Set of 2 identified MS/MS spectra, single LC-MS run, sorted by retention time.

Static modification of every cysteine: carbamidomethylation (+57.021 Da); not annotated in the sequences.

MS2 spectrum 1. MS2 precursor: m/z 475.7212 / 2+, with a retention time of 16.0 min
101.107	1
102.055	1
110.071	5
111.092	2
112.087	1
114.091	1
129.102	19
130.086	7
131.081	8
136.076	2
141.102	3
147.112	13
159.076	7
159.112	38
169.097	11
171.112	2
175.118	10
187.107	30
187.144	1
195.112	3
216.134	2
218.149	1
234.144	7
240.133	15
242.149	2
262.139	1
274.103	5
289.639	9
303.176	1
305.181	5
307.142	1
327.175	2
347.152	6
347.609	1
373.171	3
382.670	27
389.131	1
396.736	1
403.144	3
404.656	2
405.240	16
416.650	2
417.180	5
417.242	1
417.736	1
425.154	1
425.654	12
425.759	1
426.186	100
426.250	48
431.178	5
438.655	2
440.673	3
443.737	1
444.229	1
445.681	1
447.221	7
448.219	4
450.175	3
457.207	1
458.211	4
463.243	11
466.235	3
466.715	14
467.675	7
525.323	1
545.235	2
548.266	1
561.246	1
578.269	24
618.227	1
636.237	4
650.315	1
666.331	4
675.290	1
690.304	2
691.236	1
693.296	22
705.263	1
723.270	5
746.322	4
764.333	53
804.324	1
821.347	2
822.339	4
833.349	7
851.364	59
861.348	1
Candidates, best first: {"VSADDRCK": "very high, 99%"}
Formula: C36H63N13O15S | Species: Homo sapiens
Identified fragments: 101.11 (imm. K) | 112.09 (imm. R-NH3) | 129.10 (y1-H2O) | 130.09 (y1-NH3) | 131.08 (internal SA-CO) | 147.11 (y1) | 159.08 (internal SA) | 159.11 (a2) | 169.10 (b2-H2O) | 187.11 (b2) | 240.13 (b3-H2O) | 274.10 (internal SAD) | 289.64 (y4^2) | 307.14 (y2) | 347.15 (y5^2) | 373.17 (b4) | 382.67 (y6^2) | 389.13 (internal SADD) | 417.18 (y7-H2O^2) | 426.19 (y7^2) | 463.24 (y3) | 466.72 (precursor-H2O^2) | 561.25 (y4-NH3) | 578.27 (y4) | 675.29 (y5-H2O) | 693.30 (y5) | 746.32 (y6-H2O) | 764.33 (y6) | 804.32 (b7) | 833.35 (y7-H2O) | 851.36 (y7)

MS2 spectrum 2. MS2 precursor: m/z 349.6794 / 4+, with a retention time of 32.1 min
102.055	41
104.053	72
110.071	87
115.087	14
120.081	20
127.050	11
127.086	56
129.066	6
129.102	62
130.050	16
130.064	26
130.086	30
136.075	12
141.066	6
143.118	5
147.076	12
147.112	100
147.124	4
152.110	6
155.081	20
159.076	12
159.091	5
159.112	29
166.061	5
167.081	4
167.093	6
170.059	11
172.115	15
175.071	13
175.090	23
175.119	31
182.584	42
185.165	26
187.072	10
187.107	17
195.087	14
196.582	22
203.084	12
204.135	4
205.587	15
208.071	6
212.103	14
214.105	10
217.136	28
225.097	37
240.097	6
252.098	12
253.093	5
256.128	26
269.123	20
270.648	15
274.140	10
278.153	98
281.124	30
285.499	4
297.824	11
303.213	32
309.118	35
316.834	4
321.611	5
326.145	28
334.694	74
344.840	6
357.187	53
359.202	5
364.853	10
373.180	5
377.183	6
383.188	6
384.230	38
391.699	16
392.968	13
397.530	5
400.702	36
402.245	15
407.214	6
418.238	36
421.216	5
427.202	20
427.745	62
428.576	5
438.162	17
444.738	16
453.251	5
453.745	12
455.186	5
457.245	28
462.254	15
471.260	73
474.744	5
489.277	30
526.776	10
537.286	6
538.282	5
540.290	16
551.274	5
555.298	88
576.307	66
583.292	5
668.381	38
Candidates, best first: {"GPNGESSVIHDRK": "very high, 99%"}
Formula: C57H94N20O21 | Species: Homo sapiens
Identified fragments: 102.06 (imm. E) | 110.07 (imm. H) | 127.09 (a2) | 129.10 (y1-H2O) | 130.09 (y1-NH3) | 147.08 (internal SS-CO) | 147.11 (y1) | 152.11 (y2^2) | 155.08 (b2) | 159.08 (internal GE-CO) | 159.11 (internal SV-CO) | 175.07 (internal SS) | 187.07 (internal GE) | 187.11 (internal SV) | 212.10 (internal PN) | 225.10 (internal HD-CO) | 252.10 (b3-NH3) | 253.09 (internal HD) | 256.13 (internal SSV-H2O) | 269.12 (b3) | 274.14 (internal SSV) | 278.15 (y4^2) | 285.50 (y7^3) | 303.21 (y2) | 309.12 (b4-NH3) | 326.15 (b4) | 334.69 (y5^2) | 384.23 (y6^2) | 418.24 (y3) | 427.75 (y7^2) | 438.16 (b5-NH3) | 455.19 (b5) | 462.25 (y8-H2O^2) | 471.26 (y8^2) | 526.78 (y9-H2O^2) | 537.29 (y4-H2O) | 555.30 (y4) | 668.38 (y5)

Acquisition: Sampled organism(s): Homo sapiens. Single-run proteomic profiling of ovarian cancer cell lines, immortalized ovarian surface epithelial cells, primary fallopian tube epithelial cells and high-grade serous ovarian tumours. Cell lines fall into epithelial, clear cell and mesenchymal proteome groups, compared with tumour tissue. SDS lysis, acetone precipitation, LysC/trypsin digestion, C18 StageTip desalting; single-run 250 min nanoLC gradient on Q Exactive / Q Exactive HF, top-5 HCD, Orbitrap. Conditions of this sample: material: primary fallopian tube epithelial cells. Digested with trypsin. The spectra were recorded with HCD fragmentation.